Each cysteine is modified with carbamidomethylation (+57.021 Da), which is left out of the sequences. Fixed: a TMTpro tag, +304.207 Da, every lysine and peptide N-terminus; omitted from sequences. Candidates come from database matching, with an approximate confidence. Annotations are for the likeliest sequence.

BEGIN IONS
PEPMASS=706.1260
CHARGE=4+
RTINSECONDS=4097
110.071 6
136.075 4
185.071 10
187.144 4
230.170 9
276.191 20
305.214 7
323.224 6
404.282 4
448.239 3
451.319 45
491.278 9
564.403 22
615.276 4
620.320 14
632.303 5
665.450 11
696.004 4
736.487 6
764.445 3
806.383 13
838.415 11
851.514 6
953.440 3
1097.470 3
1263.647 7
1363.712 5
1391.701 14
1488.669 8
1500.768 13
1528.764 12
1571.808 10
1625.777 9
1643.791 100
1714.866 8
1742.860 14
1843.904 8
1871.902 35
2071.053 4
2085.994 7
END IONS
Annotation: [(1643.791, "b_12"), (451.319, "y_1"), (1871.902, "b_14"), (564.403, "y_2"), (1391.701, "b_10"), (620.320, "b_3"), (1742.860, "b_13"), (806.383, "b_5"), (1500.768, "a_11"), (1528.764, "b_11"), (665.450, "y_3"), (491.278, "b_2"), (1625.777, "b_12-H2O"), (1714.866, "a_13"), (1843.904, "a_14"), (1263.647, "b_9"), (2085.994, "b_16"), (305.214, "whole tag"), (736.487, "y_4"), (110.071, "immonium H"), (851.514, "y_5"), (1363.712, "a_10"), (696.004, "b_16+++")]
Likeliest peptide: ADEADSTLRQHDVEVDATLK
ID confidence: 99%
Mods: only the fixed ones
Share of listed intensity explained: 77%
Backbone bonds with an ion: 14 of 19
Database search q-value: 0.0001
Protein: Collagen alpha-1(II) chain (Col2a1, P28481)
Protein positions: 1241-1260
Taxon: Mus musculus
Residues the ladder does not order: A1-D2, A4-D5, S6-R9

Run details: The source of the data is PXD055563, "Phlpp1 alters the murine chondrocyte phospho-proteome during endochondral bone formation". Organism of origin: Mus musculus. Sample conditions: material: chondrocytes; extract: total protein (unenriched); fraction: 12. Protease used: trypsin. Instrument used: Orbitrap Fusion Lumos.